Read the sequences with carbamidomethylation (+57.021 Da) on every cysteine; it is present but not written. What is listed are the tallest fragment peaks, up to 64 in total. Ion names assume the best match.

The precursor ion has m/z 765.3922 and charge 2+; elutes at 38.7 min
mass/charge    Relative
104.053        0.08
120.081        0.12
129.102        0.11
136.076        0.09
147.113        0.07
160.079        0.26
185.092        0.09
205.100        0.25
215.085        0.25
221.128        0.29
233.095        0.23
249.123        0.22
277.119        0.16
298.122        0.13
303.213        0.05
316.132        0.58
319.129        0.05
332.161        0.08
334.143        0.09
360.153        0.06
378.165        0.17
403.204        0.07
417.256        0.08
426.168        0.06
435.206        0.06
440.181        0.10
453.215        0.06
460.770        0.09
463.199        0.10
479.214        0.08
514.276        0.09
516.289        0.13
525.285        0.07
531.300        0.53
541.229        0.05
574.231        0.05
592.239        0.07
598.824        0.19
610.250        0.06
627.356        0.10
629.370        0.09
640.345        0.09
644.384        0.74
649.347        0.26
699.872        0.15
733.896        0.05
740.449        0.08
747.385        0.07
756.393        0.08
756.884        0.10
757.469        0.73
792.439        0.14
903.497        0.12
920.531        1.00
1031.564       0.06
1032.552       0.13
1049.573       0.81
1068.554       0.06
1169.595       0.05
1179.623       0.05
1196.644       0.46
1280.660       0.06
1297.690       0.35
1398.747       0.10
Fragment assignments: 147.11 -> y1 | 303.21 -> y2 | 417.26 -> y3 | 531.30 -> y4 | 644.38 -> y5 | 757.47 -> y6 | 920.53 -> y7 | 460.77 -> y7²⁺ | 1049.57 -> y8 | 525.29 -> y8²⁺ | 1196.64 -> y9 | 598.82 -> y9²⁺ | 1297.69 -> y10 | 649.35 -> y10²⁺ | 1398.75 -> y11 | 699.87 -> y11²⁺ | 233.10 -> b2 | 334.14 -> b3 | 610.25 -> b5 | 129.10 -> y1-H2O | 514.28 -> y4-NH3 | 627.36 -> y5-NH3 | 903.50 -> y7-NH3 | 1031.56 -> y8-H2O | 1032.55 -> y8-NH3 | 516.29 -> y8-H2O²⁺ | 1179.62 -> y9-NH3 | 1280.66 -> y10-NH3 | 640.35 -> y10-H2O²⁺ | 215.09 -> b2-H2O | 316.13 -> b3-H2O | 463.20 -> b4-H2O | 592.24 -> b5-H2O | 205.10 -> a2 | 756.39 -> prec-H2O²⁺ | 756.88 -> prec-NH3²⁺ | 221.13 -> internal-TF-CO | 249.12 -> internal-TF | 277.12 -> internal-FE | 360.15 -> internal-TFE-H2O | 378.17 -> internal-TFE | 440.18 -> internal-FEY | 479.21 -> internal-TTFE | 541.23 -> internal-TFEY | 104.05 -> imm(M) | 120.08 -> imm(F) | 136.08 -> imm(Y)
Leading candidate: MTTFEYLINNRK
Reliability: firm
Modified residues: none
Chemical formula: C68H108N18O20S
Theoretical neutral mass: 1528.7708 Da
Precursor mass error: -0.6 ppm
Bond coverage: 11 of 11
Observed mass: 1528.770 Da
Order not shown by the fragments: none

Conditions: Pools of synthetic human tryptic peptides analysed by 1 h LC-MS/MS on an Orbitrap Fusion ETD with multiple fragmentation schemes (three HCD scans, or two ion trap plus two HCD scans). The sample: run type: standard. Tandem mass spectra were obtained by HCD. The peptides are synthetic standards.